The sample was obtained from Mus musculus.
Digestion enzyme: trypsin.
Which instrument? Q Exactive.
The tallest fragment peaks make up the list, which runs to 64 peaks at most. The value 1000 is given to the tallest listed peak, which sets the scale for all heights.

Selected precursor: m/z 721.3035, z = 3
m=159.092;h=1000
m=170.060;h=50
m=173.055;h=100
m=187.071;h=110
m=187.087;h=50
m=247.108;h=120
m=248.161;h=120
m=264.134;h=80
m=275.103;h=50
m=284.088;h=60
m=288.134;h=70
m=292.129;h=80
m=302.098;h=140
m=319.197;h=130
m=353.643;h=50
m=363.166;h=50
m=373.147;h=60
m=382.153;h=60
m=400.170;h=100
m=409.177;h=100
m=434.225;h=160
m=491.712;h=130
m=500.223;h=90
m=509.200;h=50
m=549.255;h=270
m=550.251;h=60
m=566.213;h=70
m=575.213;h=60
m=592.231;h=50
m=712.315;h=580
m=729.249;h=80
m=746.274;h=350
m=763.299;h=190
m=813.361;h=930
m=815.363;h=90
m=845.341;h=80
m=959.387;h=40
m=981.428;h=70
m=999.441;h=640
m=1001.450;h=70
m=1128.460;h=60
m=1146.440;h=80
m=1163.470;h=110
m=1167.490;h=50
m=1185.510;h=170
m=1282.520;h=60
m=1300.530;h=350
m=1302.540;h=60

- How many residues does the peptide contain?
  19 amino acid residues.

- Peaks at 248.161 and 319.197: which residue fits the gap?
  The residue matching the gap of 71.036 is alanine (A), residue mass 71.037.

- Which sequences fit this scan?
  QYANDNGVDGEWTYDDATK (0.99)

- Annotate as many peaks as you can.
  159.092 (immonium W), 173.055 (int DG), 187.071 (int GE), 248.161 (y2), 264.134 (a2), 275.103 (b2-NH3), 284.088 (int DGE-H2O), 288.134 (int WT), 292.129 (b2), 302.098 (int DGE), 319.197 (y3), 363.166 (b3), 434.225 (y4), 491.712 (y8-NH3^2+), 500.223 (y8^2+), 549.255 (y5), 575.213 (b5-NH3), 592.231 (b5), 712.315 (y6), 746.274 (b7-NH3), 763.299 (b7), 813.361 (y7), 845.341 (b8-NH3), 959.387 (b9-H2O), 981.428 (y8-H2O), 999.441 (y8), 1146.440 (b11-NH3), 1167.490 (y10-H2O), 1185.510 (y10), 1282.520 (y11-H2O), 1300.530 (y11)

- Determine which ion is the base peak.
  It is immonium W at m/z 159.092: the immonium ion of tryptophan.

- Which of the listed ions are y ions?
  y2, y3, y4, y5, y6, y7, y8, y10 and y11.

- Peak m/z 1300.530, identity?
  m/z 1300.530 represents y11, namely the last 11 residues (DGEWTYDDATK), charge 1+.